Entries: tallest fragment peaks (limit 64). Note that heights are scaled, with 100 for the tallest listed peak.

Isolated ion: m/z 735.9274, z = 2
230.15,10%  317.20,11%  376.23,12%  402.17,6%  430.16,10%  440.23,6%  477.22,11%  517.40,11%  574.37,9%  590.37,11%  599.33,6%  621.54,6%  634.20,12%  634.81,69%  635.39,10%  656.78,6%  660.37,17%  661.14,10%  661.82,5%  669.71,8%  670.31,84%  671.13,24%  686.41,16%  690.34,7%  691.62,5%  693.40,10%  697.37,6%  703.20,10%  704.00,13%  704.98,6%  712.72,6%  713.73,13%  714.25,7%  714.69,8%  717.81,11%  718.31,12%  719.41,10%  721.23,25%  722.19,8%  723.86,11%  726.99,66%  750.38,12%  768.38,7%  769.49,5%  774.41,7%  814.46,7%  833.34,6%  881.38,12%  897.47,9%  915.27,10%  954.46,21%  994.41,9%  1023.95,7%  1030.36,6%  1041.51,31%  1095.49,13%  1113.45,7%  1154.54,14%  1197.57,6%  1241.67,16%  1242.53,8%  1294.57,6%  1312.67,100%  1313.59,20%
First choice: (+229.16)-SLSGFC(+57.02)LTK(+229.16)
Assignment confidence: firm, 99%
Could also be: none in contention
Monoisotopic mass: 1469.8318 Da
Explained intensity: 33%
From protein: Adenylosuccinate synthetase (purA, P0A7D6)
Precursor neutral mass: 1469.840 Da
Peptide ends: one end was not made by the enzyme
Ions assigned: y1 at 376.23; y2 at 477.22; y3 at 590.37; y4 at 750.38; y5 at 897.47; y6 at 954.46; y7 at 1041.51; y8 at 1154.54; b1 at 317.20; b2 at 430.16; b3 at 517.40; b4 at 574.37; b5 at 721.23; b6 at 881.38; b7 at 994.41; b8 at 1095.49; y5-H2O 2+ at 440.23; a2 at 402.17; a5 at 693.40; prec-H2O 2+ at 726.99; b5 M+1 at 722.19

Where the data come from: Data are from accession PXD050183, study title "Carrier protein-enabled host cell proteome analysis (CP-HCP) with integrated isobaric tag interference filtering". This sample is of Escherichia coli origin. The sample: strain: DH5-alpha; material: cell lysate digest; medium: LB broth. For digestion, trypsin was used. Acquisition: CID on Orbitrap Fusion. Fragment tolerance: 0.5 m/z.